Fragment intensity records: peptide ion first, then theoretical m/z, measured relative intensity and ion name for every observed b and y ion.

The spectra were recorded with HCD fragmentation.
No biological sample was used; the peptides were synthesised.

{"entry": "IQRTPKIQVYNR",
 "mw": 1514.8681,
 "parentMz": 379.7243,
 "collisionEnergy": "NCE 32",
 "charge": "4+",
 "peakList": [[175.119,32,"y1"],[199.629,1,"b3++"],[226.616,3,"y3++"],[242.150,8,"b2"],[242.154,8,"b6+++"],[250.153,3,"b4++"],[289.162,58,"y2"],[298.679,2,"b5++"],[362.727,18,"b6++"],[398.251,6,"b3"],[419.269,11,"b7++"],[425.582,1,"y10+++"],[452.225,100,"y3"],[468.269,10,"y11+++"],[483.298,11,"b8++"],[499.299,8,"b4"],[509.296,2,"y8++"],[551.294,33,"y4"],[596.352,2,"b5"],[679.352,23,"y5"],[724.446,14,"b6"],[792.436,9,"y6"],[920.531,1,"y7"]]}

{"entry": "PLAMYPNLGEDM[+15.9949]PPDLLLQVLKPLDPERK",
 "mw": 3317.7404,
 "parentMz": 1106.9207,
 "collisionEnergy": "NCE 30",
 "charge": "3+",
 "peakList": [[147.113,5,"y1"],[211.144,23,"b2"],[282.181,58,"b3"],[413.222,43,"b4"],[529.309,100,"y4"],[576.285,50,"b5"],[597.864,7,"y10++"],[854.473,48,"y7"],[900.465,8,"b8"],[982.568,19,"y8"],[986.086,27,"y17++"],[1059.603,16,"y18++"],[1086.529,10,"b10"],[1095.652,14,"y9"],[1210.149,26,"y21++"],[1372.239,62,"y24++"],[1554.809,10,"y27++"]]}

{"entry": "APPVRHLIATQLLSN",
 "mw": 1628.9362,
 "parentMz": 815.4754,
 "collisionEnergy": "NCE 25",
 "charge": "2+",
 "peakList": [[133.061,4,"y1"],[169.097,4,"b2"],[220.093,7,"y2"],[333.177,5,"y3"],[446.261,4,"y4"],[478.295,2,"b9++"],[528.819,3,"b10++"],[574.320,3,"y5"],[592.849,45,"b11++"],[649.391,100,"b12++"],[658.378,3,"b6"],[675.367,4,"y6"],[705.933,74,"b13++"],[731.430,7,"y13++"],[746.404,6,"y7"],[749.449,47,"b14++"],[771.462,9,"b7"],[779.957,9,"y14++"],[859.488,3,"y8"],[884.547,20,"b8"],[955.584,10,"b9"],[1056.631,8,"b10"],[1184.690,6,"b11"],[1297.774,7,"b12"],[1410.858,3,"b13"],[1461.854,6,"y13"]]}

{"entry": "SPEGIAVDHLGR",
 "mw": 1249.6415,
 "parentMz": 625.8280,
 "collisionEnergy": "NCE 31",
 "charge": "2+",
 "peakList": [[175.119,11,"y1"],[185.092,32,"b2"],[232.140,10,"y2"],[314.135,19,"b3"],[345.224,22,"y3"],[348.693,1,"y6++"],[371.156,36,"b4"],[384.212,6,"y7++"],[440.754,3,"y8++"],[469.264,15,"y9++"],[482.283,39,"y4"],[484.240,22,"b5"],[510.261,1,"b10++"],[533.786,13,"y10++"],[555.277,11,"b6"],[582.312,52,"y11++"],[597.310,33,"y5"],[654.346,4,"b7"],[696.379,37,"y6"],[767.416,100,"y7"],[769.373,4,"b8"],[880.500,14,"y8"],[937.521,43,"y9"],[1019.516,3,"b10"],[1066.564,22,"y10"],[1163.617,1,"y11"]]}

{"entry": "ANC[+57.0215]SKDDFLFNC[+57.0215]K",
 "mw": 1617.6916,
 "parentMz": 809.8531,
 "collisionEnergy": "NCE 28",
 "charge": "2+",
 "peakList": [[147.113,25,"y1"],[186.087,27,"b2"],[307.143,78,"y2"],[346.118,38,"b3"],[421.186,88,"y3"],[433.150,6,"b4"],[568.255,77,"y4"],[593.782,6,"y9++"],[637.298,5,"y10++"],[676.272,18,"b6"],[681.339,34,"y5"],[717.313,100,"y11++"],[736.800,8,"b12++"],[774.334,47,"y12++"],[791.299,30,"b7"],[828.407,35,"y6"],[938.367,25,"b8"],[943.434,32,"y7"],[1051.451,34,"b9"],[1058.461,67,"y8"],[1186.556,28,"y9"],[1198.520,32,"b10"],[1273.588,45,"y10"],[1312.563,23,"b11"],[1433.619,7,"y11"]]}

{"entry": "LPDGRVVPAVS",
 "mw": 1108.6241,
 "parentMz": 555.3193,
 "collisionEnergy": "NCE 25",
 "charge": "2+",
 "peakList": [[106.050,6,"y1"],[205.118,31,"y2"],[211.144,5,"b2"],[276.155,1,"y3"],[326.171,1,"b3"],[369.219,5,"b7++"],[373.208,60,"y4"],[417.745,10,"b8++"],[453.264,78,"b9++"],[472.277,2,"y5"],[498.777,46,"y10++"],[502.798,100,"b10++"],[539.294,1,"b5"],[638.362,3,"b6"],[737.430,79,"b7"],[784.468,2,"y8"],[834.483,1,"b8"],[899.495,13,"y9"],[905.520,89,"b9"],[996.547,10,"y10"],[1004.589,10,"b10"]]}

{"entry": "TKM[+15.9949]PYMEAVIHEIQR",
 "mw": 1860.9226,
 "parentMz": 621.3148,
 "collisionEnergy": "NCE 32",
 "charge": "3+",
 "peakList": [[175.119,49,"y1"],[230.150,54,"b2"],[341.685,30,"y5++"],[377.185,24,"b3"],[398.227,9,"y6++"],[416.262,12,"y3"],[449.196,5,"b7++"],[483.280,12,"y8++"],[545.304,28,"y4"],[547.801,9,"y9++"],[613.322,19,"y10++"],[682.363,53,"y5"],[694.853,12,"y11++"],[743.380,100,"y12++"],[768.342,7,"b6"],[780.383,8,"b13++"],[795.447,39,"y6"],[816.897,29,"y13++"],[844.413,5,"b14++"],[880.945,8,"y14++"],[894.516,19,"y7"],[965.553,17,"y8"],[968.422,7,"b8"],[1094.595,17,"y9"],[1225.636,12,"y10"]]}

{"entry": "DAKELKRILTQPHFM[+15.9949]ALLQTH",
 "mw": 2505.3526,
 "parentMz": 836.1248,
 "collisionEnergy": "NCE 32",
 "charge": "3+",
 "peakList": [[156.077,100,"y1"],[187.071,6,"b2"],[257.124,15,"y2"],[385.183,3,"y3"],[444.209,2,"b4"],[498.267,2,"y4"],[534.332,2,"b9++"],[557.279,4,"y9++"],[557.293,4,"b5"],[605.805,5,"y10++"],[611.351,2,"y5"],[648.885,5,"b11++"],[682.388,2,"y6"],[765.941,8,"b13++"],[829.424,4,"y7"],[839.475,5,"b14++"],[948.512,3,"b16++"],[1005.054,6,"b17++"],[1061.596,4,"b18++"],[1125.625,6,"b19++"],[1296.763,5,"b11"]]}

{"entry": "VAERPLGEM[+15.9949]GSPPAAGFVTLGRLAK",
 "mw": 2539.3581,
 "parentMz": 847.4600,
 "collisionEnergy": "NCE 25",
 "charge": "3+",
 "peakList": [[147.113,5,"y1"],[171.113,2,"b2"],[218.150,2,"y2"],[331.234,1,"y3"],[379.748,2,"y7++"],[429.282,3,"y8++"],[456.257,5,"b4"],[487.335,1,"y4"],[500.250,4,"b9++"],[502.816,3,"y9++"],[528.761,3,"b10++"],[531.327,4,"y10++"],[544.357,9,"y5"],[566.846,5,"y11++"],[572.277,12,"b11++"],[620.803,6,"b12++"],[650.890,3,"y13++"],[657.441,4,"y6"],[666.393,3,"b6"],[669.330,2,"b13++"],[699.417,100,"y14++"],[704.848,6,"b14++"],[740.367,7,"b15++"],[742.933,2,"y15++"],[758.488,18,"y7"],[768.877,8,"b16++"],[842.412,23,"b17++"],[844.961,3,"y17++"],[852.457,4,"b8"],[857.557,11,"y8"],[891.946,5,"b18++"],[942.470,1,"b19++"],[1004.625,4,"y9"],[1056.514,2,"b10"],[1061.647,12,"y10"],[1132.684,8,"y11"],[1143.546,40,"b11"],[1162.115,3,"b23++"],[1197.634,5,"b24++"],[1203.721,2,"y12"],[1300.774,10,"y13"],[1397.826,7,"y14"]]}